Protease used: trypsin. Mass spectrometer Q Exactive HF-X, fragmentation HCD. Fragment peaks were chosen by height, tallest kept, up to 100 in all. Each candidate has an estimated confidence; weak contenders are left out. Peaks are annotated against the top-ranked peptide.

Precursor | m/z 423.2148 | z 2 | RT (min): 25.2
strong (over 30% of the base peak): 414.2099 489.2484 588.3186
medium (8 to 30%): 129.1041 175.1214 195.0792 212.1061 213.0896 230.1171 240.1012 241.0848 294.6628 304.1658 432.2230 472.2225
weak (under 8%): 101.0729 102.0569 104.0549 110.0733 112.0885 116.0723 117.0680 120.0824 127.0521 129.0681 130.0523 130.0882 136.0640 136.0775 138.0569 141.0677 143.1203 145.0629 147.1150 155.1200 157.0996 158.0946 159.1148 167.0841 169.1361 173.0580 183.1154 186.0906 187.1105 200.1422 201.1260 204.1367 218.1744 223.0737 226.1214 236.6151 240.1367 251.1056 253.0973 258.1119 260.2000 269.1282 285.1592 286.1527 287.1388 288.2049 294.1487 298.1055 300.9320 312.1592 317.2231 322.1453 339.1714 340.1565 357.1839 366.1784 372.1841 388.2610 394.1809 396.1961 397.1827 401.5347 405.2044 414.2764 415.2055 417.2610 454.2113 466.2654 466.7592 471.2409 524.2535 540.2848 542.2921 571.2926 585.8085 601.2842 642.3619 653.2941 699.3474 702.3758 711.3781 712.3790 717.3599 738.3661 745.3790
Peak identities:
- a1, 101.07
- immonium E, 102.06
- immonium R-17, 112.09
- int. VG-28, 129.10
- int. VG, 157.10
- y1-17, 158.09
- y1, 175.12
- int. GQ, 186.09
- a2, 230.12
- y4-17(2+), 236.62
- b2-18, 240.10
- b2-17, 241.08
- b2, 258.11
- int. VGQ, 285.16
- y2-18, 286.15
- y2-17, 287.14
- y5(2+), 294.66
- y2, 304.17
- b3-18, 339.17
- b3-17, 340.16
- b3, 357.18
- b4-18, 396.20
- parent-18(2+), 414.21
- y3, 432.22
- y4-18, 471.24
- y4-17, 472.22
- y4, 489.25
- b5-18, 524.25
- y5-17, 571.29
- y5, 588.32
- b6-18, 653.29
- y6-18, 699.35
- y6, 717.36
Proposed sequence: QEVGQER [99%]
Modifications: none
Elemental formula: C33H56N12O14
Monoisotopic mass: 844.4039 Da
Precursor error: +13.2 ppm
Share of listed intensity explained: 70%
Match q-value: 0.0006
Observed mass: 844.415 Da
Cleavage: one end was not made by the enzyme